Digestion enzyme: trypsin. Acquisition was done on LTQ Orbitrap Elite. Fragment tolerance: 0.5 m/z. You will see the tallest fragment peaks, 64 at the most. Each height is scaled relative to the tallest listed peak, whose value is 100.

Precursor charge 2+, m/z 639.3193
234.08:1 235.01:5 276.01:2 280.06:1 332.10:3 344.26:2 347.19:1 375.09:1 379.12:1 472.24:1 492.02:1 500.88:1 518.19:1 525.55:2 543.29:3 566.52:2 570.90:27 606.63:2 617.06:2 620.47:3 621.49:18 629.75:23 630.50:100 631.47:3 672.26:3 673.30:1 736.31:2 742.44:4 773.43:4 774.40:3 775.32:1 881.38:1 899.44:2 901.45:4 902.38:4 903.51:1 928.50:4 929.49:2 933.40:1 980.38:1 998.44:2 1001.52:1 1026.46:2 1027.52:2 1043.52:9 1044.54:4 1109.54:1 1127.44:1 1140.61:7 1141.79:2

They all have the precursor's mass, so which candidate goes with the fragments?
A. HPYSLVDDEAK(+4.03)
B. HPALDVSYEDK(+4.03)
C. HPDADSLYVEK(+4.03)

C
Series b and y, matched ions: 5 for A, 5 for B and 12 for C.

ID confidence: secure
What each peak is: 235.01 (b2); 332.10 (b3-H2O); 570.90 (y10 2+); 630.50 (precursor-H2O 2+); 736.31 (b7); 742.44 (y6); 899.44 (b8); 928.50 (y8); 929.49 (y8 isotope); 998.44 (b9); 1026.46 (y9-NH3); 1027.52 (y9-NH3 isotope); 1043.52 (y9); 1044.54 (y9 isotope); 1140.61 (y10); 1141.79 (y10 isotope)